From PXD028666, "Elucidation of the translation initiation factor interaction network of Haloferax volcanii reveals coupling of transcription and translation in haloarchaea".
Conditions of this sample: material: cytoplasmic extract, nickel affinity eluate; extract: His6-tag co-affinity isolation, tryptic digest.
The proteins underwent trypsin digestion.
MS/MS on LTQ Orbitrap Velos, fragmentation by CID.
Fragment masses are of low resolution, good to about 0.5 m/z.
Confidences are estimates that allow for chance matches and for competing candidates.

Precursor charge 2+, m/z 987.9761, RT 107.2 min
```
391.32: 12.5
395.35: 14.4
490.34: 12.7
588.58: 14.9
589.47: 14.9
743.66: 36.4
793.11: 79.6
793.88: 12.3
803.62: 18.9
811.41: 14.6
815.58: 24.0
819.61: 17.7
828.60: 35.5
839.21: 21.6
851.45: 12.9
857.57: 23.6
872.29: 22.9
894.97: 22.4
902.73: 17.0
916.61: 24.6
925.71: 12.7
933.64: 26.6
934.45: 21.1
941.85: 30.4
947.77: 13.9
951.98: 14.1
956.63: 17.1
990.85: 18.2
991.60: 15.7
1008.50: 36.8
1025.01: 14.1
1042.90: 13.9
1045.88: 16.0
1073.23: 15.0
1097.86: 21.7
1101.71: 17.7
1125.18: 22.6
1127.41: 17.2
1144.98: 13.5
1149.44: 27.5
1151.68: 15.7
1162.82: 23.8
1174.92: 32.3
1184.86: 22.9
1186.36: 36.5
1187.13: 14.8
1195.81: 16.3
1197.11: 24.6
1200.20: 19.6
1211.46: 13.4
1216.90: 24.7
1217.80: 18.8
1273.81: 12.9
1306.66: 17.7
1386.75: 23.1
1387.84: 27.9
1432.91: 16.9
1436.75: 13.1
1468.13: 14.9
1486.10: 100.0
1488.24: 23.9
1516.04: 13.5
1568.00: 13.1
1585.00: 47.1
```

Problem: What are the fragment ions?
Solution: y4 391.32; y5 490.34; b6 588.58; y6 589.47; b8 803.62; b9-17 857.57; y11 1101.71; b12 1174.92; b13 1273.81; b14 1386.75; y14 1387.84; b15 1486.10; y16 1516.04; b16-17 1568.00; b16 1585.00

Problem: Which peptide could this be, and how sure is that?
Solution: NMITGASQADNAVLVVAADD [99%]

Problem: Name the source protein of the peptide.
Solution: Elongation factor 1-alpha (tuf, A0A6C0USX6), residues 100 to 119; the same sequence is also encoded elsewhere (other genes: 1).